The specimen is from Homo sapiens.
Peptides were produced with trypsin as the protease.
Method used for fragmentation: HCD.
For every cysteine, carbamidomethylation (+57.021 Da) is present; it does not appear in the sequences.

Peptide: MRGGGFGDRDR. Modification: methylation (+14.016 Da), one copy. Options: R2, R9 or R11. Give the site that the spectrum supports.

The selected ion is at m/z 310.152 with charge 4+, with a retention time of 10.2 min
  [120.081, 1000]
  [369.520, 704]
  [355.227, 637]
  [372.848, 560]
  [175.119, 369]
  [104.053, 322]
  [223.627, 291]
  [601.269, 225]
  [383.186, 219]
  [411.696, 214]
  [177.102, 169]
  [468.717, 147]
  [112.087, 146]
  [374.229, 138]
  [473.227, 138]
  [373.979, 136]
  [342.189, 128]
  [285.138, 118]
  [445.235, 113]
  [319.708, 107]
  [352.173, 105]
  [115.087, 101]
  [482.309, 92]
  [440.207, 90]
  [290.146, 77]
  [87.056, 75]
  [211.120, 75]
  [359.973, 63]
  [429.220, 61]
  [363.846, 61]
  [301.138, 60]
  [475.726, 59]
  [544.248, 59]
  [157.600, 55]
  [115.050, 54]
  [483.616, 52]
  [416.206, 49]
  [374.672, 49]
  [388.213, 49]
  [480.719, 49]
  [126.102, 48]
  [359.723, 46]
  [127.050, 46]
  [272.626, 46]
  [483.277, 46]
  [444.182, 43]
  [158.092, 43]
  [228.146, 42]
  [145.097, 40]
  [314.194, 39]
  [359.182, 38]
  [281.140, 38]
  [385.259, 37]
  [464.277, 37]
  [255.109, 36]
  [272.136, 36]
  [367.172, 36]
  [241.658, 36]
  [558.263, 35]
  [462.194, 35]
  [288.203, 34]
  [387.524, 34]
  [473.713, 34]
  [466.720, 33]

The modification sits at R2, so the peptide is MR(+14.02)GGGFGDRDR. A fit to y3++ at 223.627, y6++ at 383.186 and y7++ at 411.696 is obtained with R2 and not with R9. Evidence: y1 at 175.119, y3++ at 223.627 and y6++ at 383.186. Fits R2. Does not fit R11.

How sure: 99%
Peaks accounted for: 87.056 (GG-CO internal), 104.053 (immonium M), 112.087 (immonium R-NH3), 115.050 (GG internal), 120.081 (immonium F), 158.092 (y1-NH3), 175.119 (y1), 223.627 (y3++), 228.146 (R(+14.02)G internal), 272.136 (y2-H2O), 272.626 (y4-NH3++), 281.140 (y4++), 285.138 (b2-NH3), 290.146 (y2), 301.138 (y5-NH3++), 342.189 (R(+14.02)GGG internal), 359.182 (b3), 369.520 (y10+++), 374.672 (y6-NH3++), 383.186 (y6++), 388.213 (a4), 411.696 (y7++), 416.206 (b4), 429.220 (y3-NH3), 440.207 (y8++), 444.182 (GDRD internal), 445.235 (a5), 468.717 (y9++), 473.227 (b5), 544.248 (y4-NH3), 601.269 (y5-NH3)